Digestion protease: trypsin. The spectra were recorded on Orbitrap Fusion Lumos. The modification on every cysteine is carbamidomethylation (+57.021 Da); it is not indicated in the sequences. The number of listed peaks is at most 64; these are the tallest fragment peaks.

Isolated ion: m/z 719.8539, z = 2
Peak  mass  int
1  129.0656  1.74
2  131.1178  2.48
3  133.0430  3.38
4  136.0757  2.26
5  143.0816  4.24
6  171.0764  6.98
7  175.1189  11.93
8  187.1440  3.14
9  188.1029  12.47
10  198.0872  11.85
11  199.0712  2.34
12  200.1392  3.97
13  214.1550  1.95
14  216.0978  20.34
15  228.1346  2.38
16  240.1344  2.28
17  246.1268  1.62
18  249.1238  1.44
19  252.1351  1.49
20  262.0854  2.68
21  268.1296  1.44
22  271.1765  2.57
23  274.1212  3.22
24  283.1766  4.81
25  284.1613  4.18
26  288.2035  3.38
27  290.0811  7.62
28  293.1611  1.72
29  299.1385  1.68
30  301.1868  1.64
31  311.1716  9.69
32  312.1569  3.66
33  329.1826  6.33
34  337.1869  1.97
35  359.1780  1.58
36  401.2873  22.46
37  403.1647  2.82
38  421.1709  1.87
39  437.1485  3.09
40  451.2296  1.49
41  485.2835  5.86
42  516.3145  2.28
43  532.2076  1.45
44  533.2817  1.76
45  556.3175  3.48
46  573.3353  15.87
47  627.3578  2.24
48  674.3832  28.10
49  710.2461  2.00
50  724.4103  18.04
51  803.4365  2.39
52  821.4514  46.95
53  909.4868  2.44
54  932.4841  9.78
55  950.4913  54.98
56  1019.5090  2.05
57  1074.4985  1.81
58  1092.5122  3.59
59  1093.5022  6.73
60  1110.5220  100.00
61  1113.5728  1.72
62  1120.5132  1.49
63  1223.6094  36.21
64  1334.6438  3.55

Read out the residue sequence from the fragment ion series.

Precursor neutral mass is 1437.693 Da (m/z 719.8539, charge state 2+).

For the y series, read from the C-terminus and start from water plus a proton (19.018):
y1 175.1189: +156.1011 = R
y2 288.2035: +113.0846 = L/I
y3 401.2873: +113.0838 = L/I
y4 516.3145: +115.0272 = D
y5 573.3353: +57.0208 = G
y6 674.3832: +101.0479 = T
y7 821.4514: +147.0682 = F
y8 950.4913: +129.0399 = E
y9 1110.5220: +160.0307 = C(+57.02)
y10 1223.6094: +113.0874 = L/I
From the final y ion to the whole peptide (MH+): 215.09 = possibly N + T, or Q + S

b series read N-terminus first; origin at a proton (1.007):
b2 216.0978: +215.0905 = possibly N + T, or Q + S
b3 329.1826: +113.0848 = L/I

Result: [215.0905]LCEFTGDLLR, incomplete where a mass is shown. L = Leu or Ile.

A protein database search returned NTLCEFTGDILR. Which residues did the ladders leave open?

- NT: calculated 215.091, observed 215.0905
Total: 1437.692 Da calculated, 1437.693 Da from the precursor.

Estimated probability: 99%
Ions assigned:
133.0430 immonium C(cam)
175.1189 y1
188.1029 a2
198.0872 b2-H2O
199.0712 b2-NH3
216.0978 b2
246.1268 internal-LC-CO
249.1238 internal-FT
262.0854 internal-CE-CO
271.1765 y2-NH3
274.1212 internal-LC
288.2035 y2
290.0811 internal-CE
301.1868 a3
311.1716 b3-H2O
312.1569 b3-NH3
329.1826 b3
401.2873 y3
403.1647 internal-LCE
421.1709 internal-FTGD
437.1485 internal-CEF
516.3145 y4
573.3353 y5
674.3832 y6
803.4365 y7-H2O
821.4514 y7
932.4841 y8-H2O
950.4913 y8
1092.5122 y9-H2O
1093.5022 y9-NH3
1110.5220 y9
1223.6094 y10